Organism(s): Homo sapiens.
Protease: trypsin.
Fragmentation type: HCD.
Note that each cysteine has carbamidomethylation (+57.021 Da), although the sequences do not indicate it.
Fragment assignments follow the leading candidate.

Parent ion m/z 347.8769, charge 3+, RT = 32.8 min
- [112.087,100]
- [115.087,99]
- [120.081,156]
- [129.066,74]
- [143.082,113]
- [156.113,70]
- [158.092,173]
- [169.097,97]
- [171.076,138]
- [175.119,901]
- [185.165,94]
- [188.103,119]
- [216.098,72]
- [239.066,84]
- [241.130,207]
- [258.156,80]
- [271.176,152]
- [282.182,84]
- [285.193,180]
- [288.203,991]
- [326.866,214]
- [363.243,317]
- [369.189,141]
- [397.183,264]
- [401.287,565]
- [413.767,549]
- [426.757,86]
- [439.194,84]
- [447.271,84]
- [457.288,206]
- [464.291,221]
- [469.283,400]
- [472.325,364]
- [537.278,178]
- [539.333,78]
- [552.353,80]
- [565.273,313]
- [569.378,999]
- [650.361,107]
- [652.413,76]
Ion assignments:
175.119  y1
288.203  y2
401.287  y3
472.325  y4
569.378  y5
285.193  y5^2
363.243  y6^2
413.767  y7^2
464.291  y8^2
216.098  b2
158.092  y1-17
271.176  y2-17
552.353  y5-17
188.103  a2
169.097  internal PA
258.156  internal TR
282.182  internal PAL
112.087  imm R-17
Potential peptides:
* NTTRPALLR	0.99
Modifications: none
Molecular formula: C44H80N16O13
Precursor error: -0.2 ppm
Matched intensity: 65%
Source protein: 5-hydroxytryptamine receptor 3A (HTR3A, P46098)
Location: 28-36
Observed mass: 1040.609 Da